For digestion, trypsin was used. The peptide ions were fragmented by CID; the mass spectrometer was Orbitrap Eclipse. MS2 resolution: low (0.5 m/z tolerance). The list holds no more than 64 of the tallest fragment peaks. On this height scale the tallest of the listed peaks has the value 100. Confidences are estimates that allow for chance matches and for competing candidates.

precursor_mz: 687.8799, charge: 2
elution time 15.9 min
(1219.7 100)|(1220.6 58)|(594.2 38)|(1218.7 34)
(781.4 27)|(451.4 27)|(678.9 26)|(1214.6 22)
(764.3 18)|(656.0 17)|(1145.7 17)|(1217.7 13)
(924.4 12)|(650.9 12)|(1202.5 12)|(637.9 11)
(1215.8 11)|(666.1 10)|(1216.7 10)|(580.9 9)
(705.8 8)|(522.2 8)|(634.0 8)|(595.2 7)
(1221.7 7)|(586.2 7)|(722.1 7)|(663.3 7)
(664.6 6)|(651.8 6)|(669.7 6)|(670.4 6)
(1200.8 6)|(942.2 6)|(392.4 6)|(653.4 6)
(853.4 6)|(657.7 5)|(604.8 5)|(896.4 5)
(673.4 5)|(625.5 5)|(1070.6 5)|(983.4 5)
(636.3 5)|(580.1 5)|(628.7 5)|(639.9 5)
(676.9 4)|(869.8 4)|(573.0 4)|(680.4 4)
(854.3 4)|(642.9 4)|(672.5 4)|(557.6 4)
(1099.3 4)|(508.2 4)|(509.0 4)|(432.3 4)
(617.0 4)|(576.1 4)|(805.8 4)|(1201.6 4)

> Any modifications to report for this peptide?
Yes, the following: a TMTpro tag on the N-terminus and a TMTpro tag on K7.

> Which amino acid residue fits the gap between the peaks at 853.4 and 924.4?
A gap of 71.0 fits alanine (A), residue mass 71.0.

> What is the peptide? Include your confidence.
(tmtpro)-SSDQMAK(tmtpro), near certain

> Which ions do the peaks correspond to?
{"y2": 522.2, "y3": 653.4, "y4": 781.4, "y6": 983.4, "b3": 594.2, "b5": 853.4, "b6": 924.4, "y3-NH3": 636.3, "y4-NH3": 764.3, "precursor-H2O(2+)": 678.9, "b3 iso1": 595.2}